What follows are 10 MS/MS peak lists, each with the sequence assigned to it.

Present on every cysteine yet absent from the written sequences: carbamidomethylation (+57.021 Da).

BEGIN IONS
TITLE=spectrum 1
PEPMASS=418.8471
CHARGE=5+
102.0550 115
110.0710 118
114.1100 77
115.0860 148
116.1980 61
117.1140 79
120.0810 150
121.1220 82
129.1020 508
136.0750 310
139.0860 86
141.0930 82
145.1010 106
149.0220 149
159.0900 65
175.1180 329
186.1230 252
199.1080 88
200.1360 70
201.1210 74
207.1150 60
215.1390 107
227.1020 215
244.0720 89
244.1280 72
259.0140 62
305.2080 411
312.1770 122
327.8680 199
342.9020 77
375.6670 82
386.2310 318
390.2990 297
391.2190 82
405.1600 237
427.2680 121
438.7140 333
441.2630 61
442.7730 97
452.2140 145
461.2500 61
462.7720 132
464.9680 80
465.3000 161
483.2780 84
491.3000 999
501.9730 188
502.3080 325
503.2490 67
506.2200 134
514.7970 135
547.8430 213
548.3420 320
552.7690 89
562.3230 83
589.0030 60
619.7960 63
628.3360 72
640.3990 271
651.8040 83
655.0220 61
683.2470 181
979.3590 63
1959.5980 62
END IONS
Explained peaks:
175.1180	y1
386.2310	y7²⁺
442.7730	y8²⁺
491.3000	y9²⁺
327.8680	y9³⁺
547.8430	y10²⁺
640.3990	y12²⁺
427.2680	y12³⁺
244.1280	b3
452.2140	b5-H2O
115.0860	a2
102.0550	immonium E
Candidate sequences:
* AATPEVELGKLPLGSRPAKR (strong, 90%)
Elemental formula: C92H160N28O27 | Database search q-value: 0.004 | Order not shown by the fragments: A1-T3, P4-L8, G9-K10, G14-K19

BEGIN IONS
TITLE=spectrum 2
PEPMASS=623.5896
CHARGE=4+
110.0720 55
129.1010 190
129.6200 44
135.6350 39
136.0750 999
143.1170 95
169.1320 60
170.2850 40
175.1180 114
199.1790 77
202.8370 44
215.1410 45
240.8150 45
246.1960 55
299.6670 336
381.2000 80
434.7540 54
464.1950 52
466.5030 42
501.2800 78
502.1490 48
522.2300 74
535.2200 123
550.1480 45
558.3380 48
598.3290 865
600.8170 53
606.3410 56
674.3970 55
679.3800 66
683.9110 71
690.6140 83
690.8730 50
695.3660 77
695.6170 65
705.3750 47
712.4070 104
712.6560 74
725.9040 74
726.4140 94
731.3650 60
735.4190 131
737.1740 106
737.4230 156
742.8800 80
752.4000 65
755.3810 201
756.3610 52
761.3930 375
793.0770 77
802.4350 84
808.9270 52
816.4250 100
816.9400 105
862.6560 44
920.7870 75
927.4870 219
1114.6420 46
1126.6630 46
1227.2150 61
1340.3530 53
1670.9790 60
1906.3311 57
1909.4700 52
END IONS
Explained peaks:
175.1180	y1
501.2800	y4
598.3290	y5
299.6670	y5²⁺
761.3930	y6
381.2000	y6²⁺
927.4870	b8
725.9040	b13-H2O²⁺
136.0750	immonium Y
Candidate sequences:
* TQIRGEELKATIQYVYPQTPR (strong, 90%)
Elemental formula: C111H179N31O34 | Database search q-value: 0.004 | Order not shown by the fragments: T1-L8, K9-V15, Q18-P20

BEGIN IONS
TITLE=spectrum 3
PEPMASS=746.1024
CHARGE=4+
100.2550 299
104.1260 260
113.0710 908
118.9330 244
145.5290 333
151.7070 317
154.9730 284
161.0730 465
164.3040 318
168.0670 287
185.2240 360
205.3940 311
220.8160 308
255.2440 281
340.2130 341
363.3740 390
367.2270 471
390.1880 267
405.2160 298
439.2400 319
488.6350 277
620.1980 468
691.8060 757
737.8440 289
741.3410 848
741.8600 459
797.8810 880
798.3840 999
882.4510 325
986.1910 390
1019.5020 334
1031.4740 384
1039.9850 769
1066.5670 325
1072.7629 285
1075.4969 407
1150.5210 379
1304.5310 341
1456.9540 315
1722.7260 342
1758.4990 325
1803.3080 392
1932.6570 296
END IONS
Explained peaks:
405.2160	y4
1019.5020	y9
1150.5210	y10
691.8060	y12²⁺
741.3410	y13²⁺
797.8810	y14²⁺
1039.9850	y19²⁺
1075.4969	y20²⁺
1031.4740	b12
161.0730	a2
741.8600	precursor-NH3⁴⁺
798.3840	y14²⁺ 13C
Candidate sequences:
* GMGGAMDLVAGAENIIVTMMHADKYGNSK (strong, 90%)
Elemental formula: C125H205N35O41S4 | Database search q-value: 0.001 | Order not shown by the fragments: G1-V9, G11-A12, E13-I15, T18-M19, H21-Y25, G26-K29

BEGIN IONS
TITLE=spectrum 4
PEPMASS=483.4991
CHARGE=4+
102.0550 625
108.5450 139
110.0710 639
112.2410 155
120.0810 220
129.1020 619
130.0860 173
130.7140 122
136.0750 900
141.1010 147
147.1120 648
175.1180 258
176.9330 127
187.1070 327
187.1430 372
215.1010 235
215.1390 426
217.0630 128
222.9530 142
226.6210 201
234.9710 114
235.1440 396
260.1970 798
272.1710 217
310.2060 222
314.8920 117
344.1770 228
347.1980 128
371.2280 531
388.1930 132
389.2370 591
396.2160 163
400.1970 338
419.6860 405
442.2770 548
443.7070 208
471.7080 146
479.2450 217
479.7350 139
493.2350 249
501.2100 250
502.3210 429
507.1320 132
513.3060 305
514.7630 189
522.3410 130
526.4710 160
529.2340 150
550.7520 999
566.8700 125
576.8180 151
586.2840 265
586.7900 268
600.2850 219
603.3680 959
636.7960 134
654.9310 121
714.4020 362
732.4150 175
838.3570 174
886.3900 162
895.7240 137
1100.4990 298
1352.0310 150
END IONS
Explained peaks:
147.1120	y1
260.1970	y2
389.2370	y3
502.3210	y4
603.3680	y5
732.4150	y6
400.1970	b3
529.2340	b4
886.3900	b7
443.7070	b7²⁺
493.2350	b8²⁺
1100.4990	b9
550.7520	b9²⁺
600.2850	b10²⁺
129.1020	y1-H2O
130.0860	y1-NH3
371.2280	y3-H2O
714.4020	y6-H2O
235.1440	a2
479.2450	precursor-NH3⁴⁺
187.1070	internal DV-CO
187.1430	internal TL-CO
215.1010	internal DV
215.1390	internal TL
344.1770	internal ETL
102.0550	immonium E
110.0710	immonium H
136.0750	immonium Y
Candidate sequences:
* VYHENKDVDVETLELK (very strong, 99%)
Elemental formula: C85H135N21O30 | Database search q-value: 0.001 | Order not shown by the fragments: V1-H3, N5-D7

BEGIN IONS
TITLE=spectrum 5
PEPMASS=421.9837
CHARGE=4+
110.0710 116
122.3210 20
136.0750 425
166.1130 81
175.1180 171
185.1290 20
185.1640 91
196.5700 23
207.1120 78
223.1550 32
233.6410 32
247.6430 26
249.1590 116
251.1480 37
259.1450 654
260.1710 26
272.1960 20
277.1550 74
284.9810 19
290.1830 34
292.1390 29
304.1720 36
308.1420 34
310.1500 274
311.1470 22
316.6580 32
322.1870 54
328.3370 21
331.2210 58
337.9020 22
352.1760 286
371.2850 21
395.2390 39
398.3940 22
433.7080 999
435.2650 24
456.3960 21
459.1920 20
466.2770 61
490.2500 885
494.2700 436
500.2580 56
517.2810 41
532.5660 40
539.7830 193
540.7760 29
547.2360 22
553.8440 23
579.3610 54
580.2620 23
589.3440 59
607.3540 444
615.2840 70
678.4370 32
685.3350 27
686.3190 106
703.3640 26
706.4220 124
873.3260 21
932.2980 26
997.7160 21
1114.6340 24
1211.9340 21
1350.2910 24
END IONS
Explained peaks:
175.1180	y1
331.2210	y2
166.1130	y2²⁺
517.2810	y4
259.1450	y4²⁺
316.6580	y5²⁺
352.1760	y6²⁺
433.7080	y7²⁺
490.2500	y8²⁺
539.7830	y9²⁺
310.1500	b3
494.2700	b5
607.3540	b6
706.4220	b7
500.2580	y4-NH3
615.2840	y5-NH3
308.1420	y5-NH3²⁺
685.3350	y6-H2O
686.3190	y6-NH3
292.1390	b3-H2O
589.3440	b6-H2O
466.2770	a5
579.3610	a6
185.1290	internal IA
223.1550	internal HI-CO
249.1590	internal LY-CO
251.1480	internal HI
277.1550	internal LY
322.1870	internal AHI
110.0710	immonium H
136.0750	immonium Y
Candidate sequences:
* TAHIALVLYADGERR (very strong, 99%)
Elemental formula: C74H121N23O22 | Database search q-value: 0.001 | Order not shown by the fragments: T1-H3, I4-A5, G12-E13

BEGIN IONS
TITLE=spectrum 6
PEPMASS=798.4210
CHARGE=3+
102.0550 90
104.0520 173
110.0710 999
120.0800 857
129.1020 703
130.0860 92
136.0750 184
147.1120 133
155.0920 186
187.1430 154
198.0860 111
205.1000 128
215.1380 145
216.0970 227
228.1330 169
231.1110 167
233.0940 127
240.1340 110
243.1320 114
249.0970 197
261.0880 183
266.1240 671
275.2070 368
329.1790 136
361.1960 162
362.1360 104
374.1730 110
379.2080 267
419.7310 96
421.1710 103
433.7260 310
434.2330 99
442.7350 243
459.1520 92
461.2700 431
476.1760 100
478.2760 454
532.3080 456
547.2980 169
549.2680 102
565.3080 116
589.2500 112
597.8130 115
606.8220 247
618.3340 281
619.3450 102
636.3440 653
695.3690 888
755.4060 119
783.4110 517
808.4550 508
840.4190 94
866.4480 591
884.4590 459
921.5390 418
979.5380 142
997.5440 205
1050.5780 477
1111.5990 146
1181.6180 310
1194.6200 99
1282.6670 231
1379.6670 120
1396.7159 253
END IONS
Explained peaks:
147.1120	y1
275.2070	y2
461.2700	y4
532.3080	y5
695.3690	y6
808.4550	y7
921.5390	y8
1050.5780	y9
1181.6180	y10
1282.6670	y11
1396.7159	y12
755.4060	y13²⁺
266.1240	b2
379.2080	b3
478.2760	b4
565.3080	b5
636.3440	b6
783.4110	b7
884.4590	b8
442.7350	b8²⁺
997.5440	b9
606.8220	b11²⁺
129.1020	y1-H2O
130.0860	y1-NH3
249.0970	b2-NH3
361.1960	b3-H2O
547.2980	b5-H2O
618.3340	b6-H2O
866.4480	b8-H2O
433.7260	b8-H2O²⁺
979.5380	b9-H2O
1194.6200	b11-H2O
597.8130	b11-H2O²⁺
187.1430	internal TL-CO
198.0860	internal NT-H2O
205.1000	internal TM-CO
215.1380	internal TL
216.0970	internal NT
228.1330	internal LN
233.0940	internal TM
243.1320	internal EL
261.0880	internal ME
329.1790	internal TLN
362.1360	internal TME
374.1730	internal MEL
421.1710	internal YAGE
476.1760	internal NTME
102.0550	immonium E
104.0520	immonium M
110.0710	immonium H
120.0800	immonium F
136.0750	immonium Y
Candidate sequences:
* HQLVSAFTLNTMELIYAGEKK (very strong, 99%)
Elemental formula: C108H173N27O32S | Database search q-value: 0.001 | Order not shown by the fragments: H1-Q2, G18-E19

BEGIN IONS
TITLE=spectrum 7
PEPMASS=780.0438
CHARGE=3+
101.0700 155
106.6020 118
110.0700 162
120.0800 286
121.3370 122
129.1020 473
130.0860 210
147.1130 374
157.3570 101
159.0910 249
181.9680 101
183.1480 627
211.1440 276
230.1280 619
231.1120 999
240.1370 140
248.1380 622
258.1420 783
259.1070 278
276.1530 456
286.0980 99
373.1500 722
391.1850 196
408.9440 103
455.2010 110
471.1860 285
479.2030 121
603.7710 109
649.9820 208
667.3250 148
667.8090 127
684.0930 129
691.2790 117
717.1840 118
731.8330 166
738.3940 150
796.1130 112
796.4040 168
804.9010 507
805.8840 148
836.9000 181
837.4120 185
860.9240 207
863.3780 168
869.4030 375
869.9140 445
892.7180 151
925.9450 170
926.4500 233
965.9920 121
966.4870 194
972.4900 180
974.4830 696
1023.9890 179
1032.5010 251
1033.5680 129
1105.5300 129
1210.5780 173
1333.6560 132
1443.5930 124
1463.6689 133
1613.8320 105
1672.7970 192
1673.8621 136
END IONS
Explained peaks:
147.1130	y1
276.1530	y2
391.1850	y3
863.3780	y7
1210.5780	y10
804.9010	y14²⁺
869.4030	y15²⁺
925.9450	y16²⁺
1105.5300	y19²⁺
974.4830	b17²⁺
129.1020	y1-H2O
130.0860	y1-NH3
258.1420	y2-H2O
965.9920	y17-NH3²⁺
259.1070	b2-NH3
373.1500	b3-H2O
471.1860	b4-NH3
101.0700	a1
248.1380	a2
183.1480	internal PL-CO
211.1440	internal PL
110.0700	immonium H
120.0800	immonium F
159.0910	immonium W
926.4500	y16²⁺ 13C
966.4870	y17-NH3²⁺ 13C
Candidate sequences:
* QFDPLEGGQRPHLTANWDEK (strong, 90%)
Elemental formula: C103H152N30O33 | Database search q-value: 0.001 | Order not shown by the fragments: F2-P4, G7-R10, P11-L13, T14-W17

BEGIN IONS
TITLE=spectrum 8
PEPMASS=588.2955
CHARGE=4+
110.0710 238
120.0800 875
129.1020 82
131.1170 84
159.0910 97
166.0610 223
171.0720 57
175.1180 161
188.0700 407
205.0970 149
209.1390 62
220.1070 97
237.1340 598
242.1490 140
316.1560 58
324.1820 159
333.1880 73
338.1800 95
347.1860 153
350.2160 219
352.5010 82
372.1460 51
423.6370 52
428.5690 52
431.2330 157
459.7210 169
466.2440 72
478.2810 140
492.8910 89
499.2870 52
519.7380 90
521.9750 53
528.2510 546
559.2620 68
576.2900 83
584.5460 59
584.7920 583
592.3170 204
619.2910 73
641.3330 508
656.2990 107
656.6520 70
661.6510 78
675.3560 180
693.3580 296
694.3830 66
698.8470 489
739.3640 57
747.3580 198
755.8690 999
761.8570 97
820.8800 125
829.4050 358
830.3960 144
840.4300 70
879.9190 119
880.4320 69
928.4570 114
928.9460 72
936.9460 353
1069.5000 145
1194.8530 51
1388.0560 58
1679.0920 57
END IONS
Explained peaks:
175.1180	y1
431.2330	y3
459.7210	y7²⁺
528.2510	y8²⁺
352.5010	y8³⁺
584.7920	y9²⁺
641.3330	y10²⁺
698.8470	y11²⁺
755.8690	y12²⁺
829.4050	y13²⁺
879.9190	y14²⁺
936.9460	y15²⁺
237.1340	b2
350.2160	b3
478.2810	b4
592.3170	b5
693.3580	b6
347.1860	b6²⁺
840.4300	b7
1069.5000	b9
519.7380	y8-NH3²⁺
747.3580	y12-NH3²⁺
820.8800	y13-NH3²⁺
675.3560	b6-H2O
338.1800	b6-H2O²⁺
209.1390	a2
242.1490	internal LQ
110.0710	immonium H
120.0800	immonium F
Candidate sequences:
* VHLQNTFNDLLHSERDQQR (very strong, 99%)
Elemental formula: C99H156N34O33 | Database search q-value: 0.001 | Order not shown by the fragments: V1-H2, S13-D16

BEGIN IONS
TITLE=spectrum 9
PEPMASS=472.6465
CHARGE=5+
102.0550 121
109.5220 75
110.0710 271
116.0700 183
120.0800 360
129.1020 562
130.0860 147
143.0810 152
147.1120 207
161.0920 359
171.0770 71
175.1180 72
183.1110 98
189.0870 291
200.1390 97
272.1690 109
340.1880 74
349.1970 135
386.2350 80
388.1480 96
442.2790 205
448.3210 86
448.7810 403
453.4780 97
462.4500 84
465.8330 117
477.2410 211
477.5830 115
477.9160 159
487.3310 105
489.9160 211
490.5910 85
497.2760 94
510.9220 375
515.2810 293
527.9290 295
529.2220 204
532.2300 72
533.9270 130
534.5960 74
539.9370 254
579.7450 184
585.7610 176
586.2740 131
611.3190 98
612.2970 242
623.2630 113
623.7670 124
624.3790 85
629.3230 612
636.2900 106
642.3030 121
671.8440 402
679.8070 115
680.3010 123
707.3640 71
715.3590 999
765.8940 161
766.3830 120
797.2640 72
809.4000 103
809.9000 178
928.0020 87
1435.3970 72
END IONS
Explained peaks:
147.1120	y1
624.3790	y5
671.8440	y11²⁺
715.3590	y12²⁺
477.2410	y12³⁺
510.9220	y13³⁺
809.4000	y14²⁺
539.9370	y14³⁺
386.2350	b4
515.2810	b5
629.3230	b6
129.1020	y1-H2O
130.0860	y1-NH3
497.2760	b5-H2O
611.3190	b6-H2O
612.2970	b6-NH3
161.0920	internal ST-CO
171.0770	internal ST-H2O
189.0870	internal ST
388.1480	internal SGEN
102.0550	immonium E
110.0710	immonium H
120.0800	immonium F
809.9000	y14²⁺ 13C
Candidate sequences:
* KLSGENISTSGERDNFHNLLK (very strong, 99%)
Elemental formula: C100H163N31O35 | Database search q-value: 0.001 | Order not shown by the fragments: K1-G4, G11-F16, H17-L20

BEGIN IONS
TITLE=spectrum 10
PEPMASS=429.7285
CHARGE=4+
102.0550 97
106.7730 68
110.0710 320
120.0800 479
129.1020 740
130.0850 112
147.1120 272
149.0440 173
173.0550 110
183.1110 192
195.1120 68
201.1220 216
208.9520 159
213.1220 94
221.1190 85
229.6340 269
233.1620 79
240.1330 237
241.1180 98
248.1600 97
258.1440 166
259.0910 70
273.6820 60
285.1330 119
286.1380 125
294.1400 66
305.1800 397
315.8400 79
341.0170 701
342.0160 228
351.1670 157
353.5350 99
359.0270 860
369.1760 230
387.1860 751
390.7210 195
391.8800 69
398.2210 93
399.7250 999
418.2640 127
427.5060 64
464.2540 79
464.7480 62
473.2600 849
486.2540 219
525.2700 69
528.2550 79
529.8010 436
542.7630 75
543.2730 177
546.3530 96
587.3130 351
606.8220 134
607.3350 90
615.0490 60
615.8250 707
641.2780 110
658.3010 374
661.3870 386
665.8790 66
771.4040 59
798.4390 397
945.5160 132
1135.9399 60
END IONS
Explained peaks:
147.1120	y1
248.1600	y2
305.1800	y3
418.2640	y4
546.3530	y5
273.6820	y5²⁺
661.3870	y6
798.4390	y7
399.7250	y7²⁺
945.5160	y8
473.2600	y8²⁺
315.8400	y8³⁺
529.8010	y9²⁺
353.5350	y9³⁺
587.3130	y10²⁺
391.8800	y10³⁺
615.8250	y11²⁺
258.1440	b2
387.1860	b3
486.2540	b4
543.2730	b5
658.3010	b6
528.2550	b9²⁺
129.1020	y1-H2O
130.0850	y1-NH3
201.1220	y4-NH3²⁺
390.7210	y7-H2O²⁺
464.2540	y8-H2O²⁺
464.7480	y8-NH3²⁺
606.8220	y11-H2O²⁺
240.1330	b2-H2O
241.1180	b2-NH3
369.1760	b3-H2O
525.2700	b5-H2O
641.2780	b6-NH3
173.0550	internal GD
259.0910	internal EE
285.1330	internal FH
286.1380	internal EVG
102.0550	immonium E
110.0710	immonium H
120.0800	immonium F
Candidate sequences:
* KEEVGDLFHDKLGTK (very strong, 99%)
Elemental formula: C76H122N20O25 | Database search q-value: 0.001 | Order not shown by the fragments: K1-E2

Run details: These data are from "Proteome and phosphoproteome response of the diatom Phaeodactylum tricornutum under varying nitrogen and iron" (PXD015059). Protein cleavage by trypsin. Measured on LTQ Orbitrap Velos.